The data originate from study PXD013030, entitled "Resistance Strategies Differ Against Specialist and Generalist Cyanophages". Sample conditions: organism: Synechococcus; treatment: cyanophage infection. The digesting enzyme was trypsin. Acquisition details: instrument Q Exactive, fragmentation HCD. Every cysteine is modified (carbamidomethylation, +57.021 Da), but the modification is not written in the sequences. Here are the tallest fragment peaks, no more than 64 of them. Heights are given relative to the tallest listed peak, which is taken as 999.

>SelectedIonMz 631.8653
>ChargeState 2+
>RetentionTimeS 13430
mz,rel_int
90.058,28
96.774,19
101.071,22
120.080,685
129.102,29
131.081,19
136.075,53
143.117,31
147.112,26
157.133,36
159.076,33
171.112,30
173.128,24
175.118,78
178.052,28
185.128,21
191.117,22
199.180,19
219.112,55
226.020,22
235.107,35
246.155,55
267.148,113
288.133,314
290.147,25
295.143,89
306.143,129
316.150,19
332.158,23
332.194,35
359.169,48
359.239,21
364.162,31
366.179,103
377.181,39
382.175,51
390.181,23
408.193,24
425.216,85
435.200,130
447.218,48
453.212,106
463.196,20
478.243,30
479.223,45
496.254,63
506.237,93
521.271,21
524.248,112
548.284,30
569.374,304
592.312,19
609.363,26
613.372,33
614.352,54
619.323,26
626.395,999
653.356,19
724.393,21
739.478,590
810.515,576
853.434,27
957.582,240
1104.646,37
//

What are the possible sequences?
ASFFAIGPLLAR
Certainty: 99%
Also possible: none

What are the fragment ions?
120.080 imm(F) | 131.081 a2 | 143.117 IG-CO internal | 157.133 AI-CO internal | 159.076 b2 | 171.112 IG internal | 175.118 y1 | 185.128 AI internal | 191.117 FA-CO internal | 219.112 FA internal | 235.107 SF internal | 246.155 y2 | 267.148 FF-CO internal | 288.133 b3-H2O | 295.143 FF internal | 306.143 b3 | 332.194 FAI internal | 359.239 y3 | 364.162 SFF-H2O internal | 366.179 FFA internal | 382.175 SFF internal | 425.216 a4 | 435.200 b4-H2O | 453.212 b4 | 496.254 a5 | 506.237 b5-H2O | 524.248 b5 | 569.374 y5 | 609.363 y6-NH3 | 619.323 b6-H2O | 626.395 y6 | 739.478 y7 | 810.515 y8 | 957.582 y9 | 1104.646 y10

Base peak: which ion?
m/z 626.395 is due to y6, that is, the last 6 residues (GPLLAR), charge 1+.

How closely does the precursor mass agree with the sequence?
Computed m/z 631.8664, giving -1.8 ppm error.

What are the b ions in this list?
b2, b3, b4 and b5.